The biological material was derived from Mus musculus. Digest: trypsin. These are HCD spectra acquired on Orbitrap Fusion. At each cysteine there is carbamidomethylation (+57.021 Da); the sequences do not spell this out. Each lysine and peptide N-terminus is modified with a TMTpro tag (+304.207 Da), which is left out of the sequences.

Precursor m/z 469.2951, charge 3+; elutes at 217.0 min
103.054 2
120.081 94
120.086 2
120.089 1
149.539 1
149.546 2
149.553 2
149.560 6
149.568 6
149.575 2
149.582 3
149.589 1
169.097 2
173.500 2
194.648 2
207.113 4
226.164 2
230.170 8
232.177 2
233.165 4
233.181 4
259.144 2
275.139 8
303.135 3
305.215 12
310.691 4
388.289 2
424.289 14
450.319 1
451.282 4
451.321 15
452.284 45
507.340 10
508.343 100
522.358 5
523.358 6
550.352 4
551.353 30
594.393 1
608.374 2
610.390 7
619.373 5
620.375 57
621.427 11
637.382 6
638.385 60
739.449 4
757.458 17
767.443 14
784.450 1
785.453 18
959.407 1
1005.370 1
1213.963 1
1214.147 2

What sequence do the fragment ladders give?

The neutral mass is 1404.863 Da for the 3+ precursor at m/z 469.2951.

y-ion series, C-terminus onward, starting at 19.018 (water plus a proton):
y1 451.321: +432.303 = K(+304.21)
y2 508.343: +57.022 = G
y3 621.427: +113.084 = L/I
Spacing between the final y ion and MH+: 784.44 = a stretch of undetermined residues

b series from the N-terminal end, starting value H+ (1.007):
b1 452.284: +451.277 = F with the terminal +304.21
b2 551.353: +99.069 = V
b3 638.385: +87.032 = S
b4 785.453: +147.068 = F
From the last b ion to the whole peptide (MH+ - H2O): 602.41 = a stretch of undetermined residues

The peptide matched here is FVSFLGK; its mass is calculated as 1404.863 Da. The masses do not tell L from I, so that choice is not read from the ladders.

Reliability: 95%
Marked peaks:
* 120.08 = Imm-F
* 226.16 = y1^2+
* 305.22 = cleaved tag
* 424.29 = a1
* 451.32 = y1
* 452.28 = b1
* 508.34 = y2
* 523.36 = a2
* 551.35 = b2
* 610.39 = a3
* 620.38 = b3-H2O
* 621.43 = y3
* 638.39 = b3
* 757.46 = a4
* 767.44 = b4-H2O
* 785.45 = b4